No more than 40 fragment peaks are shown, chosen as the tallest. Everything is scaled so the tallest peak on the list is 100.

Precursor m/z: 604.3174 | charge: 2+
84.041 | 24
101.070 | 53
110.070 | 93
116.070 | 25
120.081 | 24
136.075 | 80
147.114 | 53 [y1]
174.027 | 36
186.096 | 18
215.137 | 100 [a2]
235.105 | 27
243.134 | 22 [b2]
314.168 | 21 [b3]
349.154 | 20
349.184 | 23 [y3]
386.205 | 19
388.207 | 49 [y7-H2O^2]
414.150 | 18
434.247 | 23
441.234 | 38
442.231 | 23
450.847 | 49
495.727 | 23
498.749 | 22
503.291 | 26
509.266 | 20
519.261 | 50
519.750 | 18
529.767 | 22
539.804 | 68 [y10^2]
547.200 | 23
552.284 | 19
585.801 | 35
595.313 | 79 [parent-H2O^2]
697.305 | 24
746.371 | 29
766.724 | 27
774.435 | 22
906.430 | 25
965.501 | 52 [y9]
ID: EIATQ[+0.9840]ITTAMK - strong, 85%
Theoretical neutral mass: 1206.6166 Da
Mass error: +3.0 ppm
Bonds covered: 5 of 10
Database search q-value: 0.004
Measured neutral mass: 1206.620 Da

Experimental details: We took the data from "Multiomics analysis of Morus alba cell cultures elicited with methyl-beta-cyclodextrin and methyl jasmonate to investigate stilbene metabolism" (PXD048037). Taxonomy: Morus alba. Lyophilized cells washed, phenol protein extraction, methanol/ammonium acetate precipitation, trypsin digestion, C18 cleanup; Agilent 1290 UHPLC with AdvanceBio Peptide mapping column, 3-40% ACN gradient, 6550 iFunnel Q-TOF, Auto MS/MS top 20, label-free. Digestion enzyme: trypsin. Instrument and fragmentation method: 6550 iFunnel Q-TOF LC/MS, CID.